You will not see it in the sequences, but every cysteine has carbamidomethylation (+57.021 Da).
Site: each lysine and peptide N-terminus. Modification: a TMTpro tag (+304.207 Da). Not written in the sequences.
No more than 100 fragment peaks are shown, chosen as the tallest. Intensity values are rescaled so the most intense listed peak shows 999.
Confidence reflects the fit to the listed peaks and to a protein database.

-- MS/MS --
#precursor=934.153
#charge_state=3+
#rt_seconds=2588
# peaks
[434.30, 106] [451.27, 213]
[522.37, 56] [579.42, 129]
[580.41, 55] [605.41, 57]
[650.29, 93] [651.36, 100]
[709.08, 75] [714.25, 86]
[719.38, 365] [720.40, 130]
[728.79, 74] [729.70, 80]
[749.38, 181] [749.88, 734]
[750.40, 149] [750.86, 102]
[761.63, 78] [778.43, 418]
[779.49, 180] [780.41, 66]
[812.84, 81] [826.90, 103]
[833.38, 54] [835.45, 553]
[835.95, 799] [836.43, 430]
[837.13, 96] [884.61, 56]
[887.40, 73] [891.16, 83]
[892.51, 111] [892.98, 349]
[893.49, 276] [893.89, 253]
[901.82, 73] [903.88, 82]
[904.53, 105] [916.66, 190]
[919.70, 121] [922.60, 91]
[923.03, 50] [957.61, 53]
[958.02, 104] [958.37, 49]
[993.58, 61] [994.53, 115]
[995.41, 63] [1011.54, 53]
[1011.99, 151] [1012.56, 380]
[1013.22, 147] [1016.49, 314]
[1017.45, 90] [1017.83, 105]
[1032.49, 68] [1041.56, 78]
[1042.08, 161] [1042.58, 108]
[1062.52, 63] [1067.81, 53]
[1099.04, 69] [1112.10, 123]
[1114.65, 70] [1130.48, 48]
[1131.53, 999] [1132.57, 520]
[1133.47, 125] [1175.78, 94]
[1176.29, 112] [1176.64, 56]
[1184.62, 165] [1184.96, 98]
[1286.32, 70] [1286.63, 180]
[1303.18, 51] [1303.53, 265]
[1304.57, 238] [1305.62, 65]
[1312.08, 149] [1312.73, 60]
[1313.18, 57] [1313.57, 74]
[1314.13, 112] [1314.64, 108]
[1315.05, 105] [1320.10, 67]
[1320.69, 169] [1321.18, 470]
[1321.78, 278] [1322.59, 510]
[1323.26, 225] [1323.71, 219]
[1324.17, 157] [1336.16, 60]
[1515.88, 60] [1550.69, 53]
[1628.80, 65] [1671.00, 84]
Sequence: EGNNPAEN(+0.98)GDAKTDQAQK
Reliability: 0.95
Lower-ranked matches: n/a
Modified residues: deamidation on N8 | Chemical formula: C98[13C]21H193N27[15N]6O43 | Intensity explained: 39% | Bond coverage: 12 of 17 | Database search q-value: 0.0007 | Protein: Non-histone chromosomal protein HMG-17 (HMGN2, P05204) | Protein's organism: Homo sapiens
Peak annotations:
mz,ion
451.27,y1 +K
579.42,y2 +Q
650.29,y3 +A
778.43,y4 +Q
893.49,y5 +D
994.53,y6 +T
835.95,y10^2+
892.98,y11^2+ +N(+0.98)
957.61,y12^2+ +E
1041.56,y14^2+ +PA
1099.04,y15^2+ +N
605.41,b3 +EGN
719.38,b4 +N
887.40,b6 +PA
1016.49,b7 +E
1131.53,b8 +N(+0.98)
1303.53,b10 +GD
903.88,b12^2+ +AK
1011.99,b14^2+ +TD
434.30,b1 or y1-NH3
580.41,y2 13C
720.40,b4 13C
779.49,y4 13C
995.41,y6 13C
1017.45,b7 13C
1132.57,b8 13C
1304.57,b10 13C

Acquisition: Sample origin: Homo sapiens. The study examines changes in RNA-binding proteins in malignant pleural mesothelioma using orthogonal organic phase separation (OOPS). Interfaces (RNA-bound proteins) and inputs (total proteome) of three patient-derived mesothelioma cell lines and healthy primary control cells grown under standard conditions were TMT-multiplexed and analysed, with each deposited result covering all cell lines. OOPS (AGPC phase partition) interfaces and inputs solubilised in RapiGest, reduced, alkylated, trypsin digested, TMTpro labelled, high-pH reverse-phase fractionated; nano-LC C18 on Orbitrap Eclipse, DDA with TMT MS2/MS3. Experimental condition: material: cultured cells; mixed conditions: mesothelioma patient-derived cell lines 7T, 8T, 13T and healthy primary control cells. Digestion: trypsin. MS2 fragmentation method: CID. Fragment masses are of low resolution, good to about 0.5 m/z.